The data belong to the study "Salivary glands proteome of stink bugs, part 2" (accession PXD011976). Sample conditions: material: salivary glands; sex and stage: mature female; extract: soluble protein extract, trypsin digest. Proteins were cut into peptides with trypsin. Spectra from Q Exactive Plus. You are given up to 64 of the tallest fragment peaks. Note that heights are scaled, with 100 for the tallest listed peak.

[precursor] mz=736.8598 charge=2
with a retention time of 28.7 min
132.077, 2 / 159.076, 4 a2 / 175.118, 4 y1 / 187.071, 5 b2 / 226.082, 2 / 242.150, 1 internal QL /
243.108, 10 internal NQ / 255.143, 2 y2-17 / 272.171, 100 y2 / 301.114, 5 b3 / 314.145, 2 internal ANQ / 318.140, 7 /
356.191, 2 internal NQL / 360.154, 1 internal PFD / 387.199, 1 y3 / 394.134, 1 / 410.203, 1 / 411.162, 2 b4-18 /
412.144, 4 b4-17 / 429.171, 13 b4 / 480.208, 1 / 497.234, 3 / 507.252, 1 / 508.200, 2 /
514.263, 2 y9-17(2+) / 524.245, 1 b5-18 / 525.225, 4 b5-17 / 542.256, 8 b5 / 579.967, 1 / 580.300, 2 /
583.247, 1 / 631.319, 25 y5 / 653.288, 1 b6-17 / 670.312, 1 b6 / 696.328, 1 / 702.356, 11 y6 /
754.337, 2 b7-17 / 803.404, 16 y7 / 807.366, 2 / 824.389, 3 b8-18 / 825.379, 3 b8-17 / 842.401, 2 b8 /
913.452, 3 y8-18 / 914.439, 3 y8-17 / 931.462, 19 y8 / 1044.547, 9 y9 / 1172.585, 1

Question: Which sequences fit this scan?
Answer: DANQLQTAPFDPR (prob. 0.99)

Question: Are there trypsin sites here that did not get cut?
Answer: It has none.

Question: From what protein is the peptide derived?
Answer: Cytochrome c oxidase subunit (NEZAVI_LOCUS7922, A0A9P0MM00), residues 12 to 24.

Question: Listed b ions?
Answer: b2, b3, b4, b5, b6 and b8.